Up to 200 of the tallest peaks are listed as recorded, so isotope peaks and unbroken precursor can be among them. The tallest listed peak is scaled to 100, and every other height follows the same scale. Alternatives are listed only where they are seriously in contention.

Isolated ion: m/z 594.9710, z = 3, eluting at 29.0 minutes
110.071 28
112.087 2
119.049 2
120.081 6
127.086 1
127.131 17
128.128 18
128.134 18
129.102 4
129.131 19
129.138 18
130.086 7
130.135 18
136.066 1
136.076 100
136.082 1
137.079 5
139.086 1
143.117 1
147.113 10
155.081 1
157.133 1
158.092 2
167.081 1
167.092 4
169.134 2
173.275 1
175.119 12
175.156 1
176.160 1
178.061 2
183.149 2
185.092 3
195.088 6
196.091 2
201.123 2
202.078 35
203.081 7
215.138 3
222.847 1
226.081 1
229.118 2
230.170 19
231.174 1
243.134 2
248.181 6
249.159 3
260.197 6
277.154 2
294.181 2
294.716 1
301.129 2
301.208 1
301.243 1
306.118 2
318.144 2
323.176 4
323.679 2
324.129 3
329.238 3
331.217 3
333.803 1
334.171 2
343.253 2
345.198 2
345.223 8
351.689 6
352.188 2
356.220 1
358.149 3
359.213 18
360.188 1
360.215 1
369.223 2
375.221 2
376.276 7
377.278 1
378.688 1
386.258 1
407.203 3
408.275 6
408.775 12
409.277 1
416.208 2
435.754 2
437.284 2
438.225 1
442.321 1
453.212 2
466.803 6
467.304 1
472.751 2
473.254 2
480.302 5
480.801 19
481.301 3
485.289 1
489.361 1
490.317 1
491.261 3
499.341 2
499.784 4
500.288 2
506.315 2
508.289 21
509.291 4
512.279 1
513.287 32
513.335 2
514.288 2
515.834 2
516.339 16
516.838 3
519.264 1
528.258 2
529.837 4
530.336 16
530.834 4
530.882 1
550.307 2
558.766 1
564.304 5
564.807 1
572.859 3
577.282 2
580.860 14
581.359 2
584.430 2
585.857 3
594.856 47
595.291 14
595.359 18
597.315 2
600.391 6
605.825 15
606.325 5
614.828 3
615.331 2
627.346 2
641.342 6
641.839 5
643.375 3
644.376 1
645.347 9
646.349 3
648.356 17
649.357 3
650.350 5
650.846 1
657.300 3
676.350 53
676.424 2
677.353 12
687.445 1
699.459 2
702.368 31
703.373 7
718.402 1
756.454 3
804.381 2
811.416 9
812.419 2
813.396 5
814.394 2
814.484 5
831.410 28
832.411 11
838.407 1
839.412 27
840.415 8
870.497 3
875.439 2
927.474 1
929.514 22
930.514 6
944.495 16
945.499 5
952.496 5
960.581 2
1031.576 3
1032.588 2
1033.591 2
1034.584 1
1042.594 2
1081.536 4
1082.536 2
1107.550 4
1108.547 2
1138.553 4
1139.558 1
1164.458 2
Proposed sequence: (+229.16)-EPGYYLEGHYGIR, high
Theoretical neutral mass: 1781.8940 Da
Mass error: -1.6 ppm
Explained intensity: 58%
Backbone bonds with an ion: 10 of 12
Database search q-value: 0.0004
Neutral mass: 1781.891 Da
Matched peaks:
- imm. Y, 136.076
- b4, 676.350
- b3, 513.287
- y6, 702.368
- y7, 831.410
- imm. H, 110.071
- b5, 839.412
- y4, 508.289
- tag reporter, 129.131
- cleaved tag, 230.170
- tag reporter, 128.134
- tag reporter, 128.128
- b1, 359.213
- tag reporter, 129.138
- tag reporter, 130.135
- tag reporter, 127.131
- a4, 648.356
- y8, 944.495
- y1, 175.119
- b4 isotope, 677.353
- y7 isotope, 832.411
- a5, 811.416
- y5, 645.347
- y3, 345.223
- b5 isotope, 840.415
- y6 isotope, 703.373
- int(GH), 195.088
- y6++, 351.689
- b6, 952.496
- y7-H2O, 813.396
- y8 isotope, 945.499
- imm. Y isotope, 137.079
- y9, 1107.550
- y5++, 323.176
- b8, 1138.553
- int(GH-CO), 167.092
- y4 isotope, 509.291
- b7, 1081.536
- a1, 331.217
- y4-NH3, 491.261
- y7-H2O++, 407.203
- int(GHY), 358.149
- int(YL-CO), 249.159
- int(LE-CO), 215.138
- y5 isotope, 646.349
- a4 isotope, 649.357
- int(EGH), 324.129
- b3 isotope, 514.288
- int(HY), 301.129
- y1-NH3, 158.092
- y5++ isotope, 323.679
- y7-H2O isotope, 814.394
- a5 isotope, 812.419
- y8++, 472.751
- y9 isotope, 1108.547
- int(EGH-H2O), 306.118
- imm. R-NH3, 112.087
- y6++ isotope, 352.188
- y7++, 416.208
- y8++ isotope, 473.254
- int(YL), 277.154
- int(PGY), 318.144
- int(LE), 243.134
- b7 isotope, 1082.536
- int(GH) isotope, 196.091
- a3, 485.289
- b1 isotope, 360.215
- y8-NH3, 927.474
- int(PG), 155.081
- cleaved tag isotope, 231.174
- b8 isotope, 1139.558
- int(PG-CO), 127.086

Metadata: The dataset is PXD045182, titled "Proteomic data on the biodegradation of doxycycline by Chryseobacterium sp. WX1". Material from Chryseobacterium sp. P567 was analysed. The sample: strain: WX1; material: cells; time: 24 h; medium: doxycycline degradation medium. Protease for the digest: trypsin. Data were collected with HCD fragmentation on Orbitrap Exploris 480.